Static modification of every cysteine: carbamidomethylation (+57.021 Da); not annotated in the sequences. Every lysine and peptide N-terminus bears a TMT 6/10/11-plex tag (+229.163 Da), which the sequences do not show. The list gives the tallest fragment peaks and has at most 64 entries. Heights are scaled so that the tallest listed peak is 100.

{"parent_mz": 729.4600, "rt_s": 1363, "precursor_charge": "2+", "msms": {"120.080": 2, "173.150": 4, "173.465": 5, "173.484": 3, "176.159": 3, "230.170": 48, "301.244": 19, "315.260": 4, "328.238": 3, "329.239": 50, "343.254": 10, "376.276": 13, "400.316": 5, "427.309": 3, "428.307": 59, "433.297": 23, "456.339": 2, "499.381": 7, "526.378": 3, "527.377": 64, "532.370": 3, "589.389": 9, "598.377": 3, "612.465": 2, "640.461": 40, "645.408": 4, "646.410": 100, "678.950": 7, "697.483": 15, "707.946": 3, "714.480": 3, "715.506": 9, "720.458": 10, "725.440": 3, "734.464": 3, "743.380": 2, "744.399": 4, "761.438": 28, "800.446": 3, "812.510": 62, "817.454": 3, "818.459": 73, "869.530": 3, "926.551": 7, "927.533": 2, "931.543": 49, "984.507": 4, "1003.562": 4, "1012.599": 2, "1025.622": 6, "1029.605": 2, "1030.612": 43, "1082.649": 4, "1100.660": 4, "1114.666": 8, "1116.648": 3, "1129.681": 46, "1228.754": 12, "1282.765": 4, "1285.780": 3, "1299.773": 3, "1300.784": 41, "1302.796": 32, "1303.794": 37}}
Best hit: VVVLGN(+0.98)GGVGK
Reliability: confident
Elemental formula: C60[13C]8H118N14[15N]2O18
Mass error: +2.4 ppm
Explained intensity: 76%
Backbone bonds with an ion: 10 of 10
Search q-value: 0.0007
Measured neutral mass: 1456.905 Da
Residues whose order the peaks leave open: none
Peak annotations:
intact tag	230.170
a1	301.244
b1	329.239
y1	376.276
a2	400.316
b2	428.307
y2	433.297
a3	499.381
b3	527.377
y3	532.370
y4	589.389
a4	612.465
b4	640.461
y5	646.410
b5	697.483
p-H2O^2+	720.458
y6	761.438
b6	812.510
y7	818.459
b7	869.530
b8	926.551
y8	931.543
b9	1025.622
y9	1030.612
b10	1082.649
y10	1129.681

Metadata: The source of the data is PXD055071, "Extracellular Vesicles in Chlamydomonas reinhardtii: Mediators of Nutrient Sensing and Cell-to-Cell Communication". Sample source (organism): Chlamydomonas reinhardtii. Recorded for this sample: material: extracellular vesicles from culture medium. Peptides were generated by digestion with trypsin. Spectra were recorded on Orbitrap Fusion using HCD fragmentation.